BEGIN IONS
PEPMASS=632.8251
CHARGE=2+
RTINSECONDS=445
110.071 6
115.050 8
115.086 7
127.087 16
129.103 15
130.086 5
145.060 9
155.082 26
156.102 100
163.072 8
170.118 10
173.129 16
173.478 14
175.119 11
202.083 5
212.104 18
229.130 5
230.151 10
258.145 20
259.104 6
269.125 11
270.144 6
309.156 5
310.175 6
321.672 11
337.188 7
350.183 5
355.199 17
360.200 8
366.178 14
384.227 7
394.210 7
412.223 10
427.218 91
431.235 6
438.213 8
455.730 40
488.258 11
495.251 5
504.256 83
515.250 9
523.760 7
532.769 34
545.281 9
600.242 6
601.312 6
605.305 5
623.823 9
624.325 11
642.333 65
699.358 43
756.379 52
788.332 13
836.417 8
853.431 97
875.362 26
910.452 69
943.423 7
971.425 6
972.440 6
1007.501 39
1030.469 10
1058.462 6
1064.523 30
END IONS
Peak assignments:
mz,ion
175.12,y1 +R
360.20,y4 +GGA
431.24,y5 +A
488.26,y6 +G
545.28,y7 +G
642.33,y8 +P
321.67,y8 2+
699.36,y9 +G
350.18,y9 2+
756.38,y10 +G
853.43,y11 +P
427.22,y11 2+
910.45,y12 +G
455.73,y12 2+
1007.50,y13 +P
504.26,y13 2+
1064.52,y14 +G
532.77,y14 2+
258.15,b2 +K[+72.0211]G
355.20,b3 +P
412.22,b4 +G
229.13,y2-NH3
337.19,b3-H2O
394.21,b4-H2O
605.31,b7-H2O
173.13,a1
230.15,a2
384.23,a4
623.82,prec-H2O 2+
115.05,int GG
127.09,int GP-CO
155.08,int GP
212.10,int GPG
269.13,int GPGG
309.16,int GPGP
366.18,int PGPGG
624.33,prec-H2O 2+ M+1
Candidate sequences:
1) K[+72.0211]GPGPGGPGGAGGAR (90%)
PTMs: lactylation on K1 | Elemental formula: C52H85N19O18 | Calculated mass: 1263.6320 Da | Error: +2.9 ppm | Bonds covered: 12 of 14 | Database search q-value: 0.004 | Source protein: Neurogranin (Nrgn, P60761) | Organism: Mus musculus

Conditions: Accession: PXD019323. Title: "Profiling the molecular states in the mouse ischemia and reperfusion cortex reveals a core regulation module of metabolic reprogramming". This one is from Mus musculus. The protease here was trypsin. Instrument: Q Exactive Plus; fragmentation: HCD.